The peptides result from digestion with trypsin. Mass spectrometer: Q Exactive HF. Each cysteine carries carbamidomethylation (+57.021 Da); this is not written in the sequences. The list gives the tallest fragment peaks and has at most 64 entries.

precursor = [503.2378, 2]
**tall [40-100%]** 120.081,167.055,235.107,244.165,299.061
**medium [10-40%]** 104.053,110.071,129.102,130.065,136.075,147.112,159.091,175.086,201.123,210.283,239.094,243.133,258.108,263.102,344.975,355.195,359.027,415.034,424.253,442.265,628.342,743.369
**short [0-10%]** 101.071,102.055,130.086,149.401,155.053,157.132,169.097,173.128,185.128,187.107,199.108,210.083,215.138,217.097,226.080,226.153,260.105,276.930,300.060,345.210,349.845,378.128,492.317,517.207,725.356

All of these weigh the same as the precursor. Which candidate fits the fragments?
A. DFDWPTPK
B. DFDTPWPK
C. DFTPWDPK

Candidate A: DFDWPTPK.

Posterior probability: 99%
Annotation: 120.081: immonium F, 129.102: y1-H2O, 130.086: y1-NH3, 147.112: y1, 159.091: immonium W, 199.108: int(PT), 226.153: y2-H2O, 235.107: a2, 244.165: y2, 263.102: b2, 345.210: y3, 378.128: b3, 424.253: y4-H2O, 442.265: y4, 628.342: y5, 725.356: y6-H2O, 743.369: y6